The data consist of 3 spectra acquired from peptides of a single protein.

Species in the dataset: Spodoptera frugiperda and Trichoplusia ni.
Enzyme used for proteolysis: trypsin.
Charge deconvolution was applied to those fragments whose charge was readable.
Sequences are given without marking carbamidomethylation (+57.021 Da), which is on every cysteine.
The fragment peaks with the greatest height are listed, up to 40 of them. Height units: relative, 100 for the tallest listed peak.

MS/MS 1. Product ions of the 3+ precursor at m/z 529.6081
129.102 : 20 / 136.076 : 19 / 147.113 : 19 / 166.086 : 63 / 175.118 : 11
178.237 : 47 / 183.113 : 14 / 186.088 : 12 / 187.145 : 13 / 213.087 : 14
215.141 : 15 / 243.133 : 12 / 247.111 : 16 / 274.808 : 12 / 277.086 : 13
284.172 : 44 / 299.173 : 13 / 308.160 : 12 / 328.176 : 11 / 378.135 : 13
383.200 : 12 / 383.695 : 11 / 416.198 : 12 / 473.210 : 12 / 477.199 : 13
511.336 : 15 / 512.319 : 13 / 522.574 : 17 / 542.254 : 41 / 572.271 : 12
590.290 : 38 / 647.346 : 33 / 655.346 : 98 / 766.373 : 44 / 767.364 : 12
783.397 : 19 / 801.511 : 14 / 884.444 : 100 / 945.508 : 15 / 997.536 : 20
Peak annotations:
147.11 → y1 +K
284.17 → y2 +H
542.25 → y4 +EE
655.35 → y5 +I
328.18 → y5++
783.40 → y6 +Q
884.44 → y7 +T
997.54 → y8 +L
247.11 → b2 +VM(+15.99)
477.20 → b4 +ET
590.29 → b5 +L
129.10 → y1-H2O
766.37 → y6-NH3
383.20 → y6-H2O++
383.70 → y6-NH3++
183.11 → b2-CH4SO
572.27 → b5-H2O
187.15 → internal TL-CO
215.14 → internal TL
243.13 → internal IE
277.09 → internal M(+15.99)E
378.14 → internal M(+15.99)ET
Top candidate: VM(+15.99)ETLLTQIEEHK (almost certain)

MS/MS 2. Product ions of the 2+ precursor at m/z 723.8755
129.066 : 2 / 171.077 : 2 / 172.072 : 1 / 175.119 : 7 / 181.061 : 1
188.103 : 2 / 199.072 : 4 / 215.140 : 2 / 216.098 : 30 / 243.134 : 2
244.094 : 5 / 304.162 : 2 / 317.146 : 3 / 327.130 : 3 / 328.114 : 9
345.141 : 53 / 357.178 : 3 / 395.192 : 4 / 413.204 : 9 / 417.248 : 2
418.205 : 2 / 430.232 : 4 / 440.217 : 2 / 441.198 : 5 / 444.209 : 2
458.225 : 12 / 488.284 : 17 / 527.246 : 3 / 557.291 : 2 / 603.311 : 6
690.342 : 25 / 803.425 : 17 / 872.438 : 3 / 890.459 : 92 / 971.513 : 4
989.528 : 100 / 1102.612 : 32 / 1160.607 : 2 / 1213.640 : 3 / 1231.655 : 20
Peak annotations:
175.12 → y1 +R
304.16 → y2 +E
417.25 → y3 +I
488.28 → y4 +A
603.31 → y5 +D
690.34 → y6 +S
803.43 → y7 +L
890.46 → y8 +S
989.53 → y9 +V
1102.61 → y10 +I
1231.66 → y11 +E
216.10 → b2 +TN
345.14 → b3 +E
458.23 → b4 +I
557.29 → b5 +V
971.51 → y9-H2O
1213.64 → y11-H2O
199.07 → b2-NH3
327.13 → b3-H2O
328.11 → b3-NH3
440.22 → b4-H2O
441.20 → b4-NH3
188.10 → a2
317.15 → a3
430.23 → a4
215.14 → internal EI-CO
243.13 → internal EI
244.09 → internal NE
357.18 → internal NEI
Top candidate: TNEIVSLSDAIER (almost certain)

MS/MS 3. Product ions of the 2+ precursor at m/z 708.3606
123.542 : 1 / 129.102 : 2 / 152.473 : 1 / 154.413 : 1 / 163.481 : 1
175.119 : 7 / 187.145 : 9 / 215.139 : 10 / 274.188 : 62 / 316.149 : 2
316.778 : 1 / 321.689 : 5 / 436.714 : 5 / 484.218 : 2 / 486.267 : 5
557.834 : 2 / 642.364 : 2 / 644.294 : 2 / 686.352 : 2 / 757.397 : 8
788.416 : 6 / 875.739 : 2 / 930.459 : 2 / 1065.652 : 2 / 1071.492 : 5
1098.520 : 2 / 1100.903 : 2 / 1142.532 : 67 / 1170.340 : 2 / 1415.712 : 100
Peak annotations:
175.12 → y1 +R
274.19 → y2 +V
486.27 → y4 +PD
642.36 → y5 +R
757.40 → y6 +D
436.71 → y7++ +D
215.14 → b2 +TI
930.46 → b8
1142.53 → b10 +PD
187.15 → a2
1415.71 → prec
484.22 → internal DDRP
Top candidate: TIITDDDRPDVR (almost certain)

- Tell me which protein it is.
  Uncharacterized protein LOC113494126 isoform X1 (LOC113494126, A0A7E5VIJ3, Trichoplusia ni).